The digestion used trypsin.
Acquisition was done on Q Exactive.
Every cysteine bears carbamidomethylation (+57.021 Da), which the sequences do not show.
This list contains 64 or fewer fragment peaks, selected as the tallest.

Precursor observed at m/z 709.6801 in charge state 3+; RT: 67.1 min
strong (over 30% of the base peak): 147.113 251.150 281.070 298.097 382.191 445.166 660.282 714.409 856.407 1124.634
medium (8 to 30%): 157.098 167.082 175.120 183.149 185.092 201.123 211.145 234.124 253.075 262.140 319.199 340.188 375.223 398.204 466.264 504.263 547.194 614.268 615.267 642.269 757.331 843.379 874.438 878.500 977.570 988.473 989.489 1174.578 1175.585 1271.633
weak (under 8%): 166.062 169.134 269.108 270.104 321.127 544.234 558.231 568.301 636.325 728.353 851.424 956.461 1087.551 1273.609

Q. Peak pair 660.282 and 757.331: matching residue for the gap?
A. Here the gap is 97.049, a match for proline (P) with its residue mass of 97.053.

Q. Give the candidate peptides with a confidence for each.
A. LHMYDPVPSVNCPLELDK
Probability correct: 0.99

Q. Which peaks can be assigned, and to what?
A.
147.11 → y1
262.14 → y2
375.22 → y3
504.26 → y4
714.41 → y6
874.44 → y7
988.47 → y8
1087.55 → y9
1174.58 → y10
1271.63 → y11
636.33 → y11(2+)
251.15 → b2
382.19 → b3
660.28 → b5
757.33 → b6
856.41 → b7
642.27 → b5-H2O
157.10 → internal PS-CO
167.08 → internal PS-H2O
183.15 → internal PL-CO
185.09 → internal PS
211.15 → internal PL
269.11 → internal HM
340.19 → internal PLE
398.20 → internal PSVN
547.19 → internal HMYD
558.23 → internal PSVNC
568.30 → internal PLELD
1175.59 → y10 M+1

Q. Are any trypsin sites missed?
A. Zero.